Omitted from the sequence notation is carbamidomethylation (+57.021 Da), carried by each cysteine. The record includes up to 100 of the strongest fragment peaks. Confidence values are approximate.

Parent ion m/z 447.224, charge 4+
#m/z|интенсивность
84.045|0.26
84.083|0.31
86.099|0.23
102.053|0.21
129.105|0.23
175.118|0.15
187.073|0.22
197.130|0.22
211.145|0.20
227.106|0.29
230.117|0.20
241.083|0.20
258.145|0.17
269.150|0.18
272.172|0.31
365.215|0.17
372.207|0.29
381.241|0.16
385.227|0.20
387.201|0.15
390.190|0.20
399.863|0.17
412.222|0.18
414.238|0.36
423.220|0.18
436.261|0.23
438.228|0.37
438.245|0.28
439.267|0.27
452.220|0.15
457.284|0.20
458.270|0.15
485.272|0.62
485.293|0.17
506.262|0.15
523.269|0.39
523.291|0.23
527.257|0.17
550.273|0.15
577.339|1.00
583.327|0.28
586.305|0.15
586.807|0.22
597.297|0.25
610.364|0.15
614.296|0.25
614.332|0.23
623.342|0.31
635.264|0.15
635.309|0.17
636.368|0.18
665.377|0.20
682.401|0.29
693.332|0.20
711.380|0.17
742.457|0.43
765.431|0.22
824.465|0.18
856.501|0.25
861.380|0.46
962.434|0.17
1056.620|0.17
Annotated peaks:
861.380,y7
962.434,y8
414.238,b4
485.272,b5
711.380,b7
824.465,b8
129.105,y1-H2O
258.145,y2-H2O
597.297,b6-NH3
84.045,immonium E-H2O
86.099,immonium L/I
Potential peptides: {"KIDGAEPLTPEETEEK": 0.90}
Formula: C76H124N18O31 | Monoisotopic mass: 1784.8680 Da | Intensity explained: 21% | Bonds covered: 5 of 15 | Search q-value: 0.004 | Precursor neutral mass: 1784.867 Da

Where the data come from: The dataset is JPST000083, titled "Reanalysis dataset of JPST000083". The material is from Homo sapiens. Conditions of this sample: strain: 414C2 induced pluripotent stem cell line; material: cells. The digest was prepared with trypsin. The data come from TripleTOF 5600.